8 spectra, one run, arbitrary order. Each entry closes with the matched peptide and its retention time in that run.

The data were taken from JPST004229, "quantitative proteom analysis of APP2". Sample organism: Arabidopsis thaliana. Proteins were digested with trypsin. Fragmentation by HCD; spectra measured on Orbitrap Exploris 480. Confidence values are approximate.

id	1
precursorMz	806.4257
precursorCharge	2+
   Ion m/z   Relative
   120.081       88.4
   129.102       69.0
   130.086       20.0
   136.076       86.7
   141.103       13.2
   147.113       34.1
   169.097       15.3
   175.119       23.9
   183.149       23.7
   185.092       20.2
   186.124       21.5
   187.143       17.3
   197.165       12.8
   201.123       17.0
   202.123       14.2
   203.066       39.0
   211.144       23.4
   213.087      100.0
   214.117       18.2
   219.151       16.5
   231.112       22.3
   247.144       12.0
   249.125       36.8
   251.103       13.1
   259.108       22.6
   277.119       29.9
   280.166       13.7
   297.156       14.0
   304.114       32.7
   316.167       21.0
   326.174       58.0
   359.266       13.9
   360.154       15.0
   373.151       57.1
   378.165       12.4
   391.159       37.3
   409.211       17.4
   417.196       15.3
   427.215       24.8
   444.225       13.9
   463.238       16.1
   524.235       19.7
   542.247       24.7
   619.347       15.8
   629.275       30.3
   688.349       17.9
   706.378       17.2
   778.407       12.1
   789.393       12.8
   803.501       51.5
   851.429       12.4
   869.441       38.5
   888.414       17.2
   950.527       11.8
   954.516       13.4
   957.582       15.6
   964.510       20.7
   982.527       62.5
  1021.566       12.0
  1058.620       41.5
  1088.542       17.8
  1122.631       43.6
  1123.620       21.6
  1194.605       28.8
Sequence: EFNVTAM[Oxidation]PTFVLVK [high]
Peak labels: 147.11 y1 | 359.27 y3 | 803.50 y7 | 950.53 y8 | 1021.57 y9 | 1122.63 y10 | 277.12 b2 | 391.16 b3 | 129.10 y1-H2O | 130.09 y1-NH3 | 957.58 y9-CH4SO | 1058.62 y10-CH4SO | 259.11 b2-H2O | 373.15 b3-H2O | 249.13 a2 | 120.08 F immonium
Recorded at 50.3 min

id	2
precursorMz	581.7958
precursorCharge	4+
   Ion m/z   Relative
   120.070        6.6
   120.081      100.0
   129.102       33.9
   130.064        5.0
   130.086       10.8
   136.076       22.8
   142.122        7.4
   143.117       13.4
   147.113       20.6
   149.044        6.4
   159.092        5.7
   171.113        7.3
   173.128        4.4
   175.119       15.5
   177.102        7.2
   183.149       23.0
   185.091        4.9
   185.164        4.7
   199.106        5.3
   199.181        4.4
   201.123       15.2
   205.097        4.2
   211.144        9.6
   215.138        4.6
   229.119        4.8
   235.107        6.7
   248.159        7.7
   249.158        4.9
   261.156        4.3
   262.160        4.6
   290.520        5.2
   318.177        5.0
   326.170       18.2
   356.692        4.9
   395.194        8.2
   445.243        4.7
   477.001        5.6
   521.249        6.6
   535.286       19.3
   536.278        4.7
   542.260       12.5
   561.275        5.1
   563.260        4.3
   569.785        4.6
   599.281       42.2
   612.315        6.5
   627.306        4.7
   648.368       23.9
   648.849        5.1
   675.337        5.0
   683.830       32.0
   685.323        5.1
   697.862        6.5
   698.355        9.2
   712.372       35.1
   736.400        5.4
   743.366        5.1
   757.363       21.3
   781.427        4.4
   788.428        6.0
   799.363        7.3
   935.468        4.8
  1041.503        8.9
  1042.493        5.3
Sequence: GGSGGPKEEKNPIDFVLGFM[Oxidation]TK [high]
Peak labels: 147.11 y1 | 248.16 y2 | 395.19 y3 | 542.26 y4 | 599.28 y5 | 712.37 y6 | 356.69 y6^2+ | 799.36 b9 | 1041.50 b11 | 521.25 b11^2+ | 569.79 b12^2+ | 683.83 b14^2+ | 757.36 b15^2+ | 129.10 y1-H2O | 130.09 y1-NH3 | 535.29 y5-CH4SO | 648.37 y6-CH4SO | 143.12 internal LG-CO | 171.11 internal LG | 177.10 internal GF-CO | 183.15 internal PI-CO | 201.12 internal ID-CO | 205.10 internal GF | 211.14 internal PI | 229.12 internal ID | 318.18 internal LGF | 326.17 internal PID | 120.08 F immonium
Recorded at 49.8 min

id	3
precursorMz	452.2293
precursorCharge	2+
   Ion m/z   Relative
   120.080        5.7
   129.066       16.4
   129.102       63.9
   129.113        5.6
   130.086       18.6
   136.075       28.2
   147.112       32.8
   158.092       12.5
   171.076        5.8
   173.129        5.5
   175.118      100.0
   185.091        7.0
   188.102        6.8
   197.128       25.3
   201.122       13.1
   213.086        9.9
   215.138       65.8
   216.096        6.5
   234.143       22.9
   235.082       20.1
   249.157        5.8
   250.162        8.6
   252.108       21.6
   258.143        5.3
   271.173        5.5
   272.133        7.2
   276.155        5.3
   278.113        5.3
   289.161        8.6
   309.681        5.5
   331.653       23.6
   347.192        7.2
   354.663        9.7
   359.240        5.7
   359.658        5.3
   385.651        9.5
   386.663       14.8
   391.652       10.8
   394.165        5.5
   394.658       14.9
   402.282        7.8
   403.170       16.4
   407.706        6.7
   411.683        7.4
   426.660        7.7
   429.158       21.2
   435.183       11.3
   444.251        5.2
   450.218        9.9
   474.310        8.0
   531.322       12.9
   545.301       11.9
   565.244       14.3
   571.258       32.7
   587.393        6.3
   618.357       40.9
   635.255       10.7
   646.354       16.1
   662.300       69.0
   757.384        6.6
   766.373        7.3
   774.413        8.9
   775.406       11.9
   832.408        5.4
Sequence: AGETGEALR [high]
Peak labels: 175.12 y1 | 359.24 y3 | 545.30 y5 | 646.35 y6 | 775.41 y7 | 832.41 y8 | 129.07 b2 | 158.09 y1-NH3 | 271.17 y2-NH3 | 757.38 y7-H2O | 407.71 y8-H2O^2+ | 129.11 R immonium
Recorded at 9.5 min

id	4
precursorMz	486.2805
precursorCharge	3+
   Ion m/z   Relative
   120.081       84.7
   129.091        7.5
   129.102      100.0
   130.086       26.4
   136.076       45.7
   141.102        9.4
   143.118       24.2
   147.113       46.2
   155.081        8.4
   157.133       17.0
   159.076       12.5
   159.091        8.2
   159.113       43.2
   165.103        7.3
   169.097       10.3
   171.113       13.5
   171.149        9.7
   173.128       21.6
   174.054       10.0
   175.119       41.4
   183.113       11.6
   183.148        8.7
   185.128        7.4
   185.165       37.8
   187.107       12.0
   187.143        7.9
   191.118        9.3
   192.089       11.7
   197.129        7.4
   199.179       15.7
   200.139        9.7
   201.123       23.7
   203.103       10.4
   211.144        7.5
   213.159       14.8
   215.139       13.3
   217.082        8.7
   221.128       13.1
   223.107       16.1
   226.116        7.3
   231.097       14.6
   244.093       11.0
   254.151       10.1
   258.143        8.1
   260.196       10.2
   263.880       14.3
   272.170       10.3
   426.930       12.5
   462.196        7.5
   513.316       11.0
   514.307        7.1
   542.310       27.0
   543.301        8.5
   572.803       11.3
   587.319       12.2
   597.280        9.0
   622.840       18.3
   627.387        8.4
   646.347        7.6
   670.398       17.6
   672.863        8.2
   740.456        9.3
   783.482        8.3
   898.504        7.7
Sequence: VIAFQDIKPAAQR [high]
Peak labels: 175.12 y1 | 542.31 y5 | 670.40 y6 | 783.48 y7 | 898.50 y8 | 587.32 y10^2+ | 622.84 y11^2+ | 213.16 b2 | 185.17 a2 | 462.20 internal AFQD | 120.08 F immonium
Recorded at 36.6 min

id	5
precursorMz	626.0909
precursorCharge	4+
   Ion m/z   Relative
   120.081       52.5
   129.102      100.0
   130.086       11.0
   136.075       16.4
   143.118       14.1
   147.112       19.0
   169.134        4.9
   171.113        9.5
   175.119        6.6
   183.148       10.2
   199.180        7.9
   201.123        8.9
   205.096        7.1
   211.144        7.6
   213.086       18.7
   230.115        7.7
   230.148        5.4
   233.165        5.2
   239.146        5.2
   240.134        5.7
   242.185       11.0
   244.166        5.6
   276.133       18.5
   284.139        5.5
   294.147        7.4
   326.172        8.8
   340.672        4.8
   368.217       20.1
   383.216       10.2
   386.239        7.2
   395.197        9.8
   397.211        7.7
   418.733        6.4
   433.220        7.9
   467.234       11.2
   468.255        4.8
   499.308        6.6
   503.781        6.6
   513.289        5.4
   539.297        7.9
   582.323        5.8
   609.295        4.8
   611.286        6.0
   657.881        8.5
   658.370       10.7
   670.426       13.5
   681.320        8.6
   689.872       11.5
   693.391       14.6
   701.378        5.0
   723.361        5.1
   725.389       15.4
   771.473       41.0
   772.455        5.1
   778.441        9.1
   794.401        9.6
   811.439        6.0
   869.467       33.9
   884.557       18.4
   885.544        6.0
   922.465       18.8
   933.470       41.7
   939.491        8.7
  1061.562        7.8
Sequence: QTQKPDLAGLAGFLKPLNDVTM[Oxidation]K [high]
Peak labels: 147.11 y1 | 294.15 y2 | 395.20 y3 | 609.30 y5 | 933.47 y8 | 467.23 y8^2+ | 1061.56 y9 | 689.87 y12^2+ | 725.39 y13^2+ | 230.12 b2 | 811.44 b7 | 939.49 b9 | 129.10 y1-H2O | 130.09 y1-NH3 | 230.15 y2-CH4SO | 869.47 y8-CH4SO | 693.39 y13-CH4SO^2+ | 213.09 b2-NH3 | 468.26 b4-H2O | 681.32 b6-NH3 | 340.67 b6-H2O^2+ | 794.40 b7-NH3 | 397.21 b7-H2O^2+ | 433.22 b8-NH3^2+ | 922.47 b9-NH3 | 276.13 internal AGF | 326.17 internal PDL | 120.08 F immonium
Recorded at 52.3 min

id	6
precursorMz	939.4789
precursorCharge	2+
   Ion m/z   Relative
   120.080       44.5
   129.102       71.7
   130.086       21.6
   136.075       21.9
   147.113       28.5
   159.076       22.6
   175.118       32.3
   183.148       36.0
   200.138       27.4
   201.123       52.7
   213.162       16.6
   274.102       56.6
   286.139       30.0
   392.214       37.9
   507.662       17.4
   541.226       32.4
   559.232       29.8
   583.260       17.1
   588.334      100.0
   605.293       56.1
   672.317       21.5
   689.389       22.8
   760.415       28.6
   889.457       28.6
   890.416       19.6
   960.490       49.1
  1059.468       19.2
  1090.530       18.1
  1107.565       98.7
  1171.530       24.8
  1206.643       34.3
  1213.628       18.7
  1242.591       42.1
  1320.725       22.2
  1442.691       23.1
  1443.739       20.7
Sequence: SADLGDLVFAEATPVSTGK [high]
Peak labels: 147.11 y1 | 392.21 y4 | 588.33 y6 | 689.39 y7 | 760.42 y8 | 889.46 y9 | 960.49 y10 | 1107.57 y11 | 1206.64 y12 | 159.08 b2 | 274.10 b3 | 559.23 b6 | 672.32 b7 | 129.10 y1-H2O | 130.09 y1-NH3 | 1090.53 y11-NH3 | 541.23 b6-H2O | 286.14 internal DLG | 120.08 F immonium
Recorded at 51.1 min

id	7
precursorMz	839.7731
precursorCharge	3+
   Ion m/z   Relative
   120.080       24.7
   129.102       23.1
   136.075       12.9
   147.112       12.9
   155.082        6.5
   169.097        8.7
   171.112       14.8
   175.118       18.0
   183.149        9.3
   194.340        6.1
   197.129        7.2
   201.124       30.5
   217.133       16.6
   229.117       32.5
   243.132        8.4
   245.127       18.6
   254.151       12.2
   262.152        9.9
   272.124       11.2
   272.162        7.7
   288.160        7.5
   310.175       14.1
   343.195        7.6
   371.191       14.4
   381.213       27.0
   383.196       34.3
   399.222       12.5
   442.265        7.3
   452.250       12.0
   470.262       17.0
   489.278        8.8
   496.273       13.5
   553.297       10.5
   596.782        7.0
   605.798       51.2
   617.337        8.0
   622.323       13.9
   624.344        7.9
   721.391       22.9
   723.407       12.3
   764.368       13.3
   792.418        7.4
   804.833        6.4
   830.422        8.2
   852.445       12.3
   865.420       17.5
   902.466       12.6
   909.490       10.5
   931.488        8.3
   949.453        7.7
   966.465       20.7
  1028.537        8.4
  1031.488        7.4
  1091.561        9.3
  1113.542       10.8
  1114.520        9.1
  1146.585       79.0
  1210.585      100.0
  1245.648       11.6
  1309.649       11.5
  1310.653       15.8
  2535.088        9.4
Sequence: EVVAAPGVELGSVVPFTTM[Oxidation]QGAVSR [high]
Peak labels: 175.12 y1 | 262.15 y2 | 489.28 y5 | 617.34 y6 | 764.37 y7 | 865.42 y8 | 966.47 y9 | 1113.54 y10 | 1210.59 y11 | 605.80 y11^2+ | 1309.65 y12 | 229.12 b2 | 399.22 b4 | 470.26 b5 | 624.34 b7 | 723.41 b8 | 852.45 b9 | 245.13 y2-NH3 | 902.47 y9-CH4SO | 949.45 y9-NH3 | 1146.59 y11-CH4SO | 596.78 y11-H2O^2+ | 310.18 b3-H2O | 381.21 b4-H2O | 452.25 b5-H2O | 1091.56 b12-H2O | 201.12 a2 | 442.27 a5 | 155.08 internal PG | 169.10 internal AP | 171.11 internal VA | 197.13 internal VP | 243.13 internal EL | 254.15 internal PGV | 343.20 internal GSVV | 496.27 internal PGVEL | 553.30 internal PGVELG | 120.08 F immonium | 1310.65 y12 isotope
Recorded at 52.6 min

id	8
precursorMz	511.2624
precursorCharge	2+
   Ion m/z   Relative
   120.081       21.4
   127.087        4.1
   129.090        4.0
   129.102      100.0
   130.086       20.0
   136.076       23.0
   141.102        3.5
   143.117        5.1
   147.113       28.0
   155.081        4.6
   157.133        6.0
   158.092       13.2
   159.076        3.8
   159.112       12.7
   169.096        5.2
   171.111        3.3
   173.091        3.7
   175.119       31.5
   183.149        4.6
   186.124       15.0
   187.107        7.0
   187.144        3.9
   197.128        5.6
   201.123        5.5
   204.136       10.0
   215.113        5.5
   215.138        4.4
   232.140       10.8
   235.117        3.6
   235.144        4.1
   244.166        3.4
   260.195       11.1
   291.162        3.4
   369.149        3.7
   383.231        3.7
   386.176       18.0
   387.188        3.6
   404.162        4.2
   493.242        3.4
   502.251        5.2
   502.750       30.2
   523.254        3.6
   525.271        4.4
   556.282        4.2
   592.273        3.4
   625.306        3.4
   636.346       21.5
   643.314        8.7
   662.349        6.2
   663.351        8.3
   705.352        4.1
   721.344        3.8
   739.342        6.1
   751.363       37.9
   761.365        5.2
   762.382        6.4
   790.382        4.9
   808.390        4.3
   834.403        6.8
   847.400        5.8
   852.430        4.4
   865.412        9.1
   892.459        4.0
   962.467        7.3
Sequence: RGGDLGSFGR [high]
Peak labels: 175.12 y1 | 232.14 y2 | 523.25 y5 | 636.35 y6 | 751.36 y7 | 808.39 y8 | 865.41 y9 | 386.18 b4 | 556.28 b6 | 643.31 b7 | 790.38 b8 | 847.40 b9 | 158.09 y1-NH3 | 215.11 y2-NH3 | 369.15 b4-NH3 | 625.31 b7-H2O | 762.38 a8 | 502.25 p-H2O^2+ | 502.75 p-NH3^2+ | 120.08 F immonium
Recorded at 19.5 min